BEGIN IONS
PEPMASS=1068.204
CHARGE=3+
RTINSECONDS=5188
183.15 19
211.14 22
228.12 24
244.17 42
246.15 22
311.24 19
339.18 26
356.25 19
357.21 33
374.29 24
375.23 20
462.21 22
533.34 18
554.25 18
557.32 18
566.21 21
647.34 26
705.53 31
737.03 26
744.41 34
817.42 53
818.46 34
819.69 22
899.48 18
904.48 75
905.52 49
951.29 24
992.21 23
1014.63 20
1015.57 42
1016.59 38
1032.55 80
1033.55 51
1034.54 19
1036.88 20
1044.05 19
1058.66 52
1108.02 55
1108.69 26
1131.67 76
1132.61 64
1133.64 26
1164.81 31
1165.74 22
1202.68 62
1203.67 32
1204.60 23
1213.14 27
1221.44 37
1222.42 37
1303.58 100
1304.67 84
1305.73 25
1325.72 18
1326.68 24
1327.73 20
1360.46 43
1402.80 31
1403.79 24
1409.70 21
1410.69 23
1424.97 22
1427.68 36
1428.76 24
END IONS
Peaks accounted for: y2 (246.15), y3 (375.23), y4 (462.21), y5 (533.34), y6 (647.34), y8 (817.42), y9 (904.48), y10 (1032.55), y11 (1131.67), y12 (1202.68), y13 (1303.58), y14 (1402.80), y21^2+ (1108.02), y23^2+ (1221.44), b2 (244.17), b3 (357.21), b12 (1427.68), b18^2+ (1036.88), b22^2+ (1222.42), y2-H2O (228.12), y10-H2O (1014.63), y10-NH3 (1015.57), b3-H2O (339.18), b6-H2O (744.41), b12-H2O (1409.70), b12-NH3 (1410.69), b17-H2O^2+ (992.21), b11 or b24-H2O^2+ (1326.68), y8 iso1 (818.46), y9 iso1 (905.52), y10 iso1 (1033.55), y11 iso1 (1132.61), y12 iso1 (1203.67), y13 iso1 (1304.67), y14 iso1 (1403.79), b12 iso1 (1428.76)
Best candidate: ENLQNYNLVTDTPLYVTAVQSGINASEVK + a sodium ion in place of a proton (+21.982 Da) (site open)
ID confidence: highly likely, 90%
Measured neutral mass: 3201.590 Da

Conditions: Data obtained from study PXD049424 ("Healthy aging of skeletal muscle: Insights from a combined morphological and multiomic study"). Species: Homo sapiens. Recorded for this sample: material: skeletal muscle biopsy; clinical group: healthy (no neuromuscular disorder); extract: whole tissue protein lysate, tryptic digest. Proteolysis was carried out with trypsin. Instrument: Orbitrap Fusion Lumos (fragmentation by HCD). MS2 resolution: low (0.5 m/z tolerance).